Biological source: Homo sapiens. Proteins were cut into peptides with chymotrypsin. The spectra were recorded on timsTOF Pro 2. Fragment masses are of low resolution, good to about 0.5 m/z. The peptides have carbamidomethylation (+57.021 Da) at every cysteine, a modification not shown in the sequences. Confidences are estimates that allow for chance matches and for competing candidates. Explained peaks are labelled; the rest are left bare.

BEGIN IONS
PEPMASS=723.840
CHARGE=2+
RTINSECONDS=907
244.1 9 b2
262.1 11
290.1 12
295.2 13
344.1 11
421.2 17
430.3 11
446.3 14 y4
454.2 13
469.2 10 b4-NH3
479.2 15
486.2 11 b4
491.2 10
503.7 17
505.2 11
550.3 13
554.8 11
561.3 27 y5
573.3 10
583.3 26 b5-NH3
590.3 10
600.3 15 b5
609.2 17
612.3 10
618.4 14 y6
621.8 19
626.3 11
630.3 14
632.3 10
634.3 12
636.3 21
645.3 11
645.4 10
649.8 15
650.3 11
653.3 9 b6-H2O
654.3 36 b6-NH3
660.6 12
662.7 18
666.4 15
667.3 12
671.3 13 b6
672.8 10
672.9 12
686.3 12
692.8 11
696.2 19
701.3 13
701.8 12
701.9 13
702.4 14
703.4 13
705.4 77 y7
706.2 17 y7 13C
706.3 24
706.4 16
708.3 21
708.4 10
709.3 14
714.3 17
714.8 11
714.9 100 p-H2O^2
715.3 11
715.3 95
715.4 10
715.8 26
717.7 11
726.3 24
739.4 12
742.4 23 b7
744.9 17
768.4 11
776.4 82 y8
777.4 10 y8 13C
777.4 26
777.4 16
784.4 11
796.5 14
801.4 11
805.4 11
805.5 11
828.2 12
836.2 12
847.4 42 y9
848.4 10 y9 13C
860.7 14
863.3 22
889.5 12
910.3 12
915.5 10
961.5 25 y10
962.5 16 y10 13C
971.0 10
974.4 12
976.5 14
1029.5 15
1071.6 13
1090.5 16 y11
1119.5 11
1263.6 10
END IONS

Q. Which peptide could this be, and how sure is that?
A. QDLENAASGDATVR (confident)

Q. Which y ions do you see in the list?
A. y4, y5, y6, y7, y8, y9, y10 and y11.